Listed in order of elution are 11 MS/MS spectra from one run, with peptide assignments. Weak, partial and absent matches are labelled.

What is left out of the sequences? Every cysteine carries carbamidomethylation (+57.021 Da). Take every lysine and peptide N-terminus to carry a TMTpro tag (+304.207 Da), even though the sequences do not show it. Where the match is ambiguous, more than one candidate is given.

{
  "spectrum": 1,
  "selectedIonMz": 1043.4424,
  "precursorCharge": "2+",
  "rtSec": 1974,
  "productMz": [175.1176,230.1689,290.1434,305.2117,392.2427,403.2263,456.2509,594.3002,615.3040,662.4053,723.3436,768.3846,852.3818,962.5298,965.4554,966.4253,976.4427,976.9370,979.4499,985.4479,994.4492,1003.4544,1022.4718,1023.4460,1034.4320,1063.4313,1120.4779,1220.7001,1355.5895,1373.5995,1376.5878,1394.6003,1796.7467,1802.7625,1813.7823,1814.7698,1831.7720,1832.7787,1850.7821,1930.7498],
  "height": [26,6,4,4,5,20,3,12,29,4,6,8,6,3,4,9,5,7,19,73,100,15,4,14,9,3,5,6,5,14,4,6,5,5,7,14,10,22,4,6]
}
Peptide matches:
1. SSDEENGPPSS(ph)PDLDR (0.90)
2. SSDEENGPPS(ph)SPDLDR (0.05)
Order taken from the database: S2-D3, P8-S11, P12-D13
Fragment annotation (first sequence): 175.1176 = y1, 290.1434 = y2, 305.2117 = whole tag, 392.2427 = b1, 403.2263 = y3, 594.3002 = b3, 615.3040 = y5, 723.3436 = b4, 852.3818 = b5, 965.4554 = y9-H3PO4, 966.4253 = b6, 994.4492 = precursor-H3PO4 2+, 1022.4718 = y10-H3PO4, 1023.4460 = b7, 1034.4320 = precursor-H2O 2+, 1063.4313 = y9, 1373.5995 = b11-H3PO4, 1394.6003 = y13-H3PO4, 1796.7467 = b14, 1813.7823 = b15-H3PO4

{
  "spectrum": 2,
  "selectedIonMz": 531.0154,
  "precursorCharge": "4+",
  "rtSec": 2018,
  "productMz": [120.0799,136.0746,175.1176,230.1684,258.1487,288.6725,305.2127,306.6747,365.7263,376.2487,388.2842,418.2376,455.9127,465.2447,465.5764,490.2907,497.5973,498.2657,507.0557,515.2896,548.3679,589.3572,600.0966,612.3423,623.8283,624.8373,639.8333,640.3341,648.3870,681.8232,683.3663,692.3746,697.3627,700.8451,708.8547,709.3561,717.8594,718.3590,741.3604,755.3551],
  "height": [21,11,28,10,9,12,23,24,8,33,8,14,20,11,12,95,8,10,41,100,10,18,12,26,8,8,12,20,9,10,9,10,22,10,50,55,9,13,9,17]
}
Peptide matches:
1. ANVSS(ph)PHREFPPATAR (0.85)
2. ANVS(ph)SPHREFPPATAR (0.15)
Order taken from the database: S4-S5, P6-E9, A13-A15
Fragment annotation (first sequence): 120.0799 = imm(F), 175.1176 = y1, 258.1487 = y5 2+, 305.2127 = whole tag, 306.6747 = y6 2+, 376.2487 = b1, 418.2376 = y4, 490.2907 = b2, 498.2657 = y5-NH3, 515.2896 = y5, 589.3572 = b3, 612.3423 = y6, 639.8333 = y11 2+, 681.8232 = b9 2+, 717.8594 = y13-H3PO4 2+, 718.3590 = y13-H3PO4 2+ iso1, 755.3551 = b10 2+

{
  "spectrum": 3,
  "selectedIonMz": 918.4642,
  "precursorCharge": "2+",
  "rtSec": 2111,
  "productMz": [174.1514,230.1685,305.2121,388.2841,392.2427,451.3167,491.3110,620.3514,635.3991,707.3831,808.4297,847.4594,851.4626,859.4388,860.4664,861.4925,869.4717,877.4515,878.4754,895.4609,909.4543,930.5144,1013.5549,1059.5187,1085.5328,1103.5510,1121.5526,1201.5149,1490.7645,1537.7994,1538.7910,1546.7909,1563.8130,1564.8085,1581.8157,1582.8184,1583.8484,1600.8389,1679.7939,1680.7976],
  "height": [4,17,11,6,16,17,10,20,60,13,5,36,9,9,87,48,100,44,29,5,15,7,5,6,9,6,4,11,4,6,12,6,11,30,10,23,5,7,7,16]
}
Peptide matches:
1. SVESTS(ph)PEPSK (0.99)
Order taken from the database: P7-E8, P9-S10
Fragment annotation: 305.2121 = whole tag, 392.2427 = b1, 451.3167 = y1, 491.3110 = b2, 620.3514 = b3, 635.3991 = y3, 707.3831 = b4, 808.4297 = b5, 861.4925 = y5, 869.4717 = precursor-H3PO4 2+, 877.4515 = b6-H3PO4, 909.4543 = precursor-H2O 2+, 930.5144 = y6-H3PO4, 1103.5510 = b8-H3PO4, 1201.5149 = b8

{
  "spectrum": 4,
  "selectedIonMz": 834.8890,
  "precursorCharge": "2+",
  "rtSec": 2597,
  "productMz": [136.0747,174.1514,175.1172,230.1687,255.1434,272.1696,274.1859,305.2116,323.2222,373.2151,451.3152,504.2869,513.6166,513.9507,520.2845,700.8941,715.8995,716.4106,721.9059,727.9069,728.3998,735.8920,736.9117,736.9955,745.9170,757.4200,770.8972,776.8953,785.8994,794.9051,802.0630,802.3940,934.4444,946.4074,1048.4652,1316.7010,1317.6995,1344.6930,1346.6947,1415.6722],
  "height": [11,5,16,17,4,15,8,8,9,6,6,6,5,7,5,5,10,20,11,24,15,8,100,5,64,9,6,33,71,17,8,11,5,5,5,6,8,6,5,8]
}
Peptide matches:
1. AS(ph)SRS(ph)PVFTPR (0.50)
2. ASS(ph)RS(ph)PVFTPR (0.40)
3. AS(ph)S(ph)RSPVFTPR (0.05)
Fragment annotation (first sequence): 175.1172 = y1, 255.1434 = y2-NH3, 272.1696 = y2, 305.2116 = whole tag, 373.2151 = y3, 520.2845 = y4, 716.4106 = y6, 785.8994 = precursor-H3PO4 2+

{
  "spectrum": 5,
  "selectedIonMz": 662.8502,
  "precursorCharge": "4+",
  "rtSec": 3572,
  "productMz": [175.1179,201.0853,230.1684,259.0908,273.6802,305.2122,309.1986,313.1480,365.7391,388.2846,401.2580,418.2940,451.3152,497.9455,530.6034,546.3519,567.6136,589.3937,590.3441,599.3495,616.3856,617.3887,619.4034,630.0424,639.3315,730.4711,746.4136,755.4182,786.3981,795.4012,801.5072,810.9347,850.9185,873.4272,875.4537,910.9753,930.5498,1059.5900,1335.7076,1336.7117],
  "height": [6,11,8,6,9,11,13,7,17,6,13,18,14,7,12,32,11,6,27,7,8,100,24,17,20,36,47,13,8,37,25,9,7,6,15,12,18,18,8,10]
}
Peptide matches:
1. LQALAEEPSQPHTRS(ph)PAK (0.98)
Order taken from the database: P8-Q10, P11-R14, P16-A17
Fragment annotation: 201.0853 = int. AE, 259.0908 = int. EE, 305.2122 = whole tag, 313.1480 = int. PSQ, 418.2940 = b1, 451.3152 = y1, 530.6034 = y11 3+, 546.3519 = b2, 589.3937 = a3, 590.3441 = y8-H3PO4 2+, 617.3887 = b3, 619.4034 = y3, 639.3315 = y8 2+, 730.4711 = b4, 746.4136 = y11-H3PO4 2+, 786.3981 = y4, 795.4012 = y11 2+, 801.5072 = b5, 810.9347 = y12-H3PO4 2+, 850.9185 = y12-H2O 2+, 875.4537 = y13-H3PO4 2+, 910.9753 = y14-H3PO4 2+, 930.5498 = b6, 1059.5900 = b7

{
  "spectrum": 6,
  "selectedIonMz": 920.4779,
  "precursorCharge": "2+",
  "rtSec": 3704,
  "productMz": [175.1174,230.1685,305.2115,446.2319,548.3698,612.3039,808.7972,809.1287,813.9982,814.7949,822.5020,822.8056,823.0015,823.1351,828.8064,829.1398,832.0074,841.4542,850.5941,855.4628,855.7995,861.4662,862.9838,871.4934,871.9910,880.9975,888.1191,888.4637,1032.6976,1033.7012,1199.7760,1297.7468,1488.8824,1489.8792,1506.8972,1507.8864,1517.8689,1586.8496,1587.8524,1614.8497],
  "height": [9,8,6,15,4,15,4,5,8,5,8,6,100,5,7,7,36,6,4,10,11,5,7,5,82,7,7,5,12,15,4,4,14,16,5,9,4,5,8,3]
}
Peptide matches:
1. LKLS(ph)PS(ph)PSSR (0.90)
Order taken from the database: L1-K2, L3-S6, P7-S9
Fragment annotation: 175.1174 = y1, 446.2319 = y4, 612.3039 = y6-H3PO4, 850.5941 = b2, 871.4934 = precursor-H3PO4 2+, 1032.6976 = b4-H3PO4, 1033.7012 = b4-H3PO4 iso1

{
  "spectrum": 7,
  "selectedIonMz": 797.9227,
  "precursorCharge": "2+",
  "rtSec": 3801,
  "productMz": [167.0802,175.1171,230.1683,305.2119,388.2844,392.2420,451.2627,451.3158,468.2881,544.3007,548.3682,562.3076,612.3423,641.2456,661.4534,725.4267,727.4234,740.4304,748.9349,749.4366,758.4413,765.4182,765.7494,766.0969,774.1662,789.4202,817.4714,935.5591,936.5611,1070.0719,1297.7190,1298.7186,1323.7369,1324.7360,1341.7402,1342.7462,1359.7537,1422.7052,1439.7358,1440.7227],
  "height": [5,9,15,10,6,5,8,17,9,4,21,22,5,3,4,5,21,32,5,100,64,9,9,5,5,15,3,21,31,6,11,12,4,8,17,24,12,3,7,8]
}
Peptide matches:
1. STS(ph)PIIGSPPVR (0.95)
Order taken from the database: T2-S3, P4-I5, G7-S8, P9-V11
Fragment annotation: 175.1171 = y1, 305.2119 = whole tag, 392.2420 = b1, 451.2627 = y4-NH3, 468.2881 = y4, 562.3076 = b3-H3PO4, 612.3423 = y6, 725.4267 = y7, 748.9349 = precursor-H3PO4 2+, 935.5591 = y9

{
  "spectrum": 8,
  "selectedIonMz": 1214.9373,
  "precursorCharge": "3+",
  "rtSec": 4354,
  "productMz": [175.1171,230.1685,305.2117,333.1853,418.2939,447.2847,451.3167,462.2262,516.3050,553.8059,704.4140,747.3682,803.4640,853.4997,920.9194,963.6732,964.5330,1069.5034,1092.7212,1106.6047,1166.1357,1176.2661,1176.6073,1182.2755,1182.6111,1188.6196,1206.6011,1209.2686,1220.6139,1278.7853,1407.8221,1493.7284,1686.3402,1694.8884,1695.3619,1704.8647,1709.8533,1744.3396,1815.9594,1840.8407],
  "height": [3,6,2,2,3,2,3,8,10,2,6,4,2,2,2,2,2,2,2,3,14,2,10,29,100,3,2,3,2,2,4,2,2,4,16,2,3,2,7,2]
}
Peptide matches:
1. LLKEGEEPTVYS(ph)DEEEPKDESAR (0.99)
Order taken from the database: L2-K3, G5-E6, P8-T9, V10-D13, P17-D19, S21-A22
Fragment annotation: 175.1171 = y1, 305.2117 = whole tag, 333.1853 = y3, 418.2939 = b1, 462.2262 = y4, 553.8059 = y7 2+, 704.4140 = b7 2+, 747.3682 = y10 2+, 803.4640 = b9 2+, 920.9194 = y13-H3PO4 2+, 963.6732 = b3, 1069.5034 = y16-H3PO4 2+, 1092.7212 = b4, 1106.6047 = y7, 1182.2755 = precursor-H3PO4 3+, 1182.6111 = precursor-H3PO4 3+ iso1, 1209.2686 = precursor-NH3 3+, 1278.7853 = b6, 1407.8221 = b7, 1493.7284 = y10, 1840.8407 = y13-H3PO4

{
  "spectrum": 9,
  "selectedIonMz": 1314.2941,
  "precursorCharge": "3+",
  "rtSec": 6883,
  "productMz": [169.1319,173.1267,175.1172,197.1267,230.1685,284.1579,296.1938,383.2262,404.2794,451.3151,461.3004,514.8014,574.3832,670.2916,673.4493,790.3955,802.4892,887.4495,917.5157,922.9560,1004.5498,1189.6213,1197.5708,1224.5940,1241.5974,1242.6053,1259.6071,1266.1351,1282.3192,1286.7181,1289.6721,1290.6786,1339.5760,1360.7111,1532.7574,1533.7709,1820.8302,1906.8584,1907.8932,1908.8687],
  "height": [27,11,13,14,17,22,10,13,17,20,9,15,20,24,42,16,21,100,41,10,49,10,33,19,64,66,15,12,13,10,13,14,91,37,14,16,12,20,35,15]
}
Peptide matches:
1. VGLVEDSPSTAGDGDDSPVVSLTVPSTS(ph)PPSSSGLSR (0.75)
2. VGLVEDSPSTAGDGDDSPVVSLTVPST(ph)SPPSSSGLSR (0.05)
3. VGLVEDSPSTAGDGDDSPVVSLTVPS(ph)TSPPSSSGLSR (0.05)
Fragment annotation (first sequence): 169.1319 = int. PV-CO, 175.1172 = y1, 197.1267 = int. PV, 284.1579 = int. SPV, 296.1938 = int. PVV, 383.2262 = int. SPVV, 404.2794 = b1, 461.3004 = b2, 574.3832 = b3, 670.2916 = y13 2+, 673.4493 = b4, 790.3955 = y8, 802.4892 = b5, 887.4495 = y9, 917.5157 = b6, 1004.5498 = b7, 1241.5974 = y13-H3PO4, 1242.6053 = y13-H3PO4 iso1, 1289.6721 = b10, 1290.6786 = b10 iso1, 1339.5760 = y13, 1360.7111 = b11, 1532.7574 = b13, 1533.7709 = b13 iso1, 1906.8584 = b17

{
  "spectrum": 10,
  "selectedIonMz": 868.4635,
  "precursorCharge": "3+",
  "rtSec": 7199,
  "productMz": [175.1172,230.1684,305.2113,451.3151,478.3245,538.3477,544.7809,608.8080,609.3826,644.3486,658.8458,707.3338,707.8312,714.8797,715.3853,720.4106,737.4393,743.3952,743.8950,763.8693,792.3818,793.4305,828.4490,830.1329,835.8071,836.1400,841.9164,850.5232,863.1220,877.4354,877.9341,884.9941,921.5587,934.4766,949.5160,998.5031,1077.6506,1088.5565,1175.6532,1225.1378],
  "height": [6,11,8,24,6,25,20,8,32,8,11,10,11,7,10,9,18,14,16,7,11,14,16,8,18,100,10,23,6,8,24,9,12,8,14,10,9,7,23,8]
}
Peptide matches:
1. S(ph)NSRLEDQVIGVALQASK (0.60)
2. SNS(ph)RLEDQVIGVALQASK (0.35)
Fragment annotation (first sequence): 305.2113 = whole tag, 451.3151 = y1, 538.3477 = y2, 544.7809 = b7-H3PO4 2+, 608.8080 = b8-H3PO4 2+, 609.3826 = y3, 707.3338 = b9 2+, 707.8312 = b9 2+ iso1, 714.8797 = b10-H3PO4 2+, 715.3853 = b10-H3PO4 2+ iso1, 720.4106 = y4-NH3, 737.4393 = y4, 743.3952 = b11-H3PO4 2+, 743.8950 = b11-H3PO4 2+ iso1, 763.8693 = b10 2+, 792.3818 = b11 2+, 828.4490 = b13-H3PO4 2+, 835.8071 = precursor-H3PO4 3+, 841.9164 = b12 2+, 850.5232 = y5, 877.4354 = b13 2+, 884.9941 = b14-H3PO4 2+, 921.5587 = y6, 1077.6506 = y8, 1088.5565 = b7-H3PO4

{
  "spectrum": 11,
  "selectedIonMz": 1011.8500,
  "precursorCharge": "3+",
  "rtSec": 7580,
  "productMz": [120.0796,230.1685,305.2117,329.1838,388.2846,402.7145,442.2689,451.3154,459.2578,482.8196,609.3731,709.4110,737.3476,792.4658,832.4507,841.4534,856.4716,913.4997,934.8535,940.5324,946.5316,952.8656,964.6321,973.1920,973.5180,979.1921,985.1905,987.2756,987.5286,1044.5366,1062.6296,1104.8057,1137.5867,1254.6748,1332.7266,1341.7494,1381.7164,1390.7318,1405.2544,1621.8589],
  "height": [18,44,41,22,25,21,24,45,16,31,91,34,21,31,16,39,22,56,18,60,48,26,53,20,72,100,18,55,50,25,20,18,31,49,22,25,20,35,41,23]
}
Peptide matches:
1. LGGKPSS(ph)PSLS(ph)PLMGFGSNK (0.70)
2. LGGKPS(ph)SPSLS(ph)PLMGFGSNK (0.10)
3. LGGKPSS(ph)PS(ph)LSPLMGFGSNK (0.05)
Fragment annotation (first sequence): 120.0796 = imm(F), 305.2117 = whole tag, 451.3154 = y1, 482.8196 = b4 2+, 609.3731 = b7-H3PO4 2+, 709.4110 = y4, 841.4534 = b11-H3PO4 2+, 856.4716 = y5, 913.4997 = y6, 946.5316 = b13-H3PO4 2+, 964.6321 = b4, 979.1921 = precursor-H3PO4 3+, 1044.5366 = y7, 1254.6748 = y9

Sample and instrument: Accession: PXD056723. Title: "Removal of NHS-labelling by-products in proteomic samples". The study covers Homo sapiens and Bos taurus. Recorded for this sample: strain: Expi293; material: cell line tryptic peptides; treatment: pooled quench conditions; extract: phosphopeptide enriched (Zr IMAC); pooled channels: Tris, hydroxylamine, methylamine quench. Digestion enzyme: trypsin. MS instrument: Orbitrap Ascend | fragmentation: HCD.